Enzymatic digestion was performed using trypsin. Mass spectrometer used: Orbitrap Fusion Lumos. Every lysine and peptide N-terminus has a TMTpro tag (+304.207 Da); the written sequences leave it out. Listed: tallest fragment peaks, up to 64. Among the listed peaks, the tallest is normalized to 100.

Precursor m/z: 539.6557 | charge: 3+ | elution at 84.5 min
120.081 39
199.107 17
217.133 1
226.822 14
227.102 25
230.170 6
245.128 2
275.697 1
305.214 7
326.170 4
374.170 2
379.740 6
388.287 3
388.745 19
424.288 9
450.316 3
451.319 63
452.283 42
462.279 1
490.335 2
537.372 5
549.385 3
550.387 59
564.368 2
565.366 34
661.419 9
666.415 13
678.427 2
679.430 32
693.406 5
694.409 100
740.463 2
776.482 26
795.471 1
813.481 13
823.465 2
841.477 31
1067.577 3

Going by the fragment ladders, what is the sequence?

The precursor ion (m/z 539.6557, charge 3+) has a neutral mass of 1615.945 Da.

y ladder from the C-terminus, baseline water + proton = 19.018:
y1 451.319: +432.301 = K(+304.21)
y2 550.387: +99.068 = V
y3 679.430: +129.043 = E
y4 776.482: +97.052 = P
The whole peptide (MH+) lies 840.47 above the last y ion, matching an open gap

b ions in order from the N-terminus, measured from a proton (1.007):
b1 452.283: +451.276 = F with the terminal +304.21
b2 565.366: +113.083 = L/I
b3 694.409: +129.043 = E
b4 841.477: +147.068 = F
b6 1067.577: +226.100 = a gap that could be E + P
The whole peptide (MH+ - H2O) lies 531.36 above the last b ion, matching a gap that could be K(+304.21) + V

Calculated mass 1615.947 Da; matched peptide FIEFPEVK. The ladders do not distinguish L from I.

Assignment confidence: 0.99
Assignments: immonium F = 120.081, internal PE-CO = 199.107, internal FP-CO = 217.133, internal PE = 227.102, internal FP = 245.128, y2++ = 275.697, whole tag = 305.214, internal PEV = 326.170, internal EFP = 374.170, y4-H2O++ = 379.740, y4++ = 388.745, a1 = 424.288, y1 = 451.319, b1 = 452.283, y5++ = 462.279, a2 = 537.372, y2 = 550.387, b2 = 565.366, y3-H2O = 661.419, a3 = 666.415, y3 = 679.430, b3 = 694.409, y4 = 776.482, a4 = 813.481, b4-H2O = 823.465, b4 = 841.477, b6 = 1067.577